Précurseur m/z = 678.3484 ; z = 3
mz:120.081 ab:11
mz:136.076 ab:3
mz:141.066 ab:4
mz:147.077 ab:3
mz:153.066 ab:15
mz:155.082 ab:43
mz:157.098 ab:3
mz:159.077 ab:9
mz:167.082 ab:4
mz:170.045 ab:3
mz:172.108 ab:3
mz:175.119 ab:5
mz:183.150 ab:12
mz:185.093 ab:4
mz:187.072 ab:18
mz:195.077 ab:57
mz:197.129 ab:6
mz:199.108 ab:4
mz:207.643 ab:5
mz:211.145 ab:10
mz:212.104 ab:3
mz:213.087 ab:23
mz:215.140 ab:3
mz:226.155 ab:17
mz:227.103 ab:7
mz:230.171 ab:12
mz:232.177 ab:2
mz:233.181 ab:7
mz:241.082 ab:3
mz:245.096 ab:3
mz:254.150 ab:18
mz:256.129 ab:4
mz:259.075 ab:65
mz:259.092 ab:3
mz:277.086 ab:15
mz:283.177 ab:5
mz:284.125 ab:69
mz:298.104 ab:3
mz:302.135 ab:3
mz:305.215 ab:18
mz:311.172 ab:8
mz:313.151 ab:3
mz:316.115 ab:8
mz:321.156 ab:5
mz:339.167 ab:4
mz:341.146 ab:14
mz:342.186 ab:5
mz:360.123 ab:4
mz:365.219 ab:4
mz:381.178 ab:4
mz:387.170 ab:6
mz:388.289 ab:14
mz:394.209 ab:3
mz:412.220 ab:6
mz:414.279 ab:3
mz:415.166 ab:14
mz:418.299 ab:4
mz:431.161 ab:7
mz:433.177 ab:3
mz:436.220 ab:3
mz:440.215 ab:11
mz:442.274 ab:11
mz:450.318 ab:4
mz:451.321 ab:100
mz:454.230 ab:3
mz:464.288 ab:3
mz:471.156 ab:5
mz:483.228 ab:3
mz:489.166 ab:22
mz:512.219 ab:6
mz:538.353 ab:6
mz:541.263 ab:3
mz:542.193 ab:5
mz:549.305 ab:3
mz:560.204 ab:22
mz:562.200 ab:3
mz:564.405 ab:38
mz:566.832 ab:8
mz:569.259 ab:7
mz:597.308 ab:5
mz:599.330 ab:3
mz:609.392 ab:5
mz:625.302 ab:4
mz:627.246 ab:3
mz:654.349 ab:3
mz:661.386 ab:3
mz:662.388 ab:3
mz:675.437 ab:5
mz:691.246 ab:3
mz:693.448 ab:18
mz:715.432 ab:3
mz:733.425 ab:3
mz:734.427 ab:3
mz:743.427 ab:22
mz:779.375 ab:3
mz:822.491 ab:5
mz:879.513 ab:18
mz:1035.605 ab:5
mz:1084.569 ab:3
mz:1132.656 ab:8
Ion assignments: y1 at 451.321 | y2 at 564.405 | y3 at 693.448 | y4 at 822.491 | y5 at 879.513 | y7 at 1035.605 | y8 at 1132.656 | y8 2+ at 566.832 | b2 at 277.086 | b4 at 489.166 | b5 at 560.204 | b6 at 691.246 | y3-H2O at 675.437 | b2-CH4SO at 213.087 | b2-H2O at 259.075 | b4-H2O at 471.156 | b5-H2O at 542.193 | b6-CH4SO at 627.246 | int PGV at 254.150 | int PDA at 284.125 | int GEE-H2O at 298.104 | int PGVG at 311.172 | int GEE at 316.115 | int MPL at 342.186 | int M(ox)PD at 360.123 | int PLPG at 365.219 | int PDAM at 415.166 | int M(ox)PDA at 431.161 | int PGVGE at 440.215 | int PLPGV at 464.288 | int PDAMP at 512.219 | int PGVGEE at 569.259 | int PDAMPL at 625.302 | cleaved tag at 305.215
Call: (ac)-SM(ox)PDAMPLPGVGEELK(tmtpro) 0.99
Modified residues: acetylation on the N-terminus, oxidation on M2 and a TMTpro tag on K16
Elemental formula: C82[13C]7H146N18[15N]2O29S2
Monoisotopic mass: 2032.0182 Da
Error: +2.6 ppm
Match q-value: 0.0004
Protein match: Adenosylhomocysteinase-like 1 (Ahcyl1, A0A8L2UQN5)
Location: 2-17
Precursor neutral mass: 2032.023 Da
Order not shown by the fragments: S1-M2, P3-D4, P7-L8, G10-V11

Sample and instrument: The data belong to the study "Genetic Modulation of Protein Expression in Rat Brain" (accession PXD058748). The origin of the sample is Rattus norvegicus. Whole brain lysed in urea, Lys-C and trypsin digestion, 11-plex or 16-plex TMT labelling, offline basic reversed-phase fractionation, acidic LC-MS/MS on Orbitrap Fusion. Digestion enzyme: trypsin. Tandem mass spectra were obtained on Orbitrap Fusion by means of HCD fragmentation.